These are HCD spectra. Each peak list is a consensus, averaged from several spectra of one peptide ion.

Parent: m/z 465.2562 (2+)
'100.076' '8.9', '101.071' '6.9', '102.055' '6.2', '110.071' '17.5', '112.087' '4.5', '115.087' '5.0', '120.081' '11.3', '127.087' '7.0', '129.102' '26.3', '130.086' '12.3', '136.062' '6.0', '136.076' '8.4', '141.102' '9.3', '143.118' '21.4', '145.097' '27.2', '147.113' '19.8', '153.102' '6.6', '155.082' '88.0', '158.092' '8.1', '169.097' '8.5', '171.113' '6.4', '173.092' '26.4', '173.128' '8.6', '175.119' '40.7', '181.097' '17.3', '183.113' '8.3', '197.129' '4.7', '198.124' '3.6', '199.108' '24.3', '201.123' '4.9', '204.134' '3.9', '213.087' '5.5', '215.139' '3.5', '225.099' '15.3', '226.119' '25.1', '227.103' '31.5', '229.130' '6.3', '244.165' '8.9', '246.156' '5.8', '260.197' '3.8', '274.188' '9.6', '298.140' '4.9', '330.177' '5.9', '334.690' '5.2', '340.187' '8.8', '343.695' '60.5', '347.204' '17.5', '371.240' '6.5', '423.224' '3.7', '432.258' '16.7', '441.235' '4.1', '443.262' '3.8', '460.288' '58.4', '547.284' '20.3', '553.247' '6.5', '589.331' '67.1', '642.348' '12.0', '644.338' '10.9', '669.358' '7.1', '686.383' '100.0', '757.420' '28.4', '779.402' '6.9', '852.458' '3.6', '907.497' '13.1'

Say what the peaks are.
ion	m/z
y1 +R	175.12
y2 +A	246.16
y3 +T	347.20
y4 +L	460.29
y5 +E	589.33
y6 +P	686.38
y6²⁺	343.70
y7 +A	757.42
b2 +AT	173.09
y1-NH3	158.09
y2-NH3	229.13
y3-NH3	330.18
y4-NH3	443.26
y6-NH3	669.36
y6-H2O²⁺	334.69
b2-H2O	155.08
b3-H2O	226.12
a2	145.10
AP-CO internal	141.10
AP internal	169.10
LT-H2O internal	197.13
PE-CO internal	199.11
LT internal	215.14
PE internal	227.10
APE internal	298.14
PEL internal	340.19
PELT internal	441.24
imm E	102.06
imm R-NH3	112.09

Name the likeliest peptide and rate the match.
1. ATAPELTAR	firm, 99%